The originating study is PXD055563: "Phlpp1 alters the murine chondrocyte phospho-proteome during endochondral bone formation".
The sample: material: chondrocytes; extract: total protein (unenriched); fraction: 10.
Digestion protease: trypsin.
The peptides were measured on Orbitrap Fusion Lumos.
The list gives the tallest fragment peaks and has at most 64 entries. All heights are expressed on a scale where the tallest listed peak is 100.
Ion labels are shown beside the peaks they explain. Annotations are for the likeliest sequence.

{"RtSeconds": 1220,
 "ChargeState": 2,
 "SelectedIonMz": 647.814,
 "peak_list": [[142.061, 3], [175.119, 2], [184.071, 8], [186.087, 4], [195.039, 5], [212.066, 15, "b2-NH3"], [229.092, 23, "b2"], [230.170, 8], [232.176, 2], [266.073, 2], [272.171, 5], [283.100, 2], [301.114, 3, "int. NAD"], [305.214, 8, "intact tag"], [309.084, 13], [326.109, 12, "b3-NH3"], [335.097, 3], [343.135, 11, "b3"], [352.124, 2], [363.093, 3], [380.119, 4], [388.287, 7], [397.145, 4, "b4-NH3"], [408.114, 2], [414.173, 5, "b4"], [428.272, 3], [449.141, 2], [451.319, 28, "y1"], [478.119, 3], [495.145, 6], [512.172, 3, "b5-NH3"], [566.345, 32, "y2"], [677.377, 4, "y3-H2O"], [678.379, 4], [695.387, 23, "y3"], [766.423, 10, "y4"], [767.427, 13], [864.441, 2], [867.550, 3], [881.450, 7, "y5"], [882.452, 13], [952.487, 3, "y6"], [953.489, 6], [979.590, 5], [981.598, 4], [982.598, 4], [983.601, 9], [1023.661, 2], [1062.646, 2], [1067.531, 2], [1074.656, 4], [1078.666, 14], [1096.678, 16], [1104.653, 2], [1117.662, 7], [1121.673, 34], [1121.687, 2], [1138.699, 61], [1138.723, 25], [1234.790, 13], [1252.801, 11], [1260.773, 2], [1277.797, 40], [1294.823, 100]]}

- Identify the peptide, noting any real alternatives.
  NNNADAEDK[+304.2071]
How sure: 99%

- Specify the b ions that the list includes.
  b2, b3 and b4.

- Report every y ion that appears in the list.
  y1, y2, y3, y4, y5 and y6.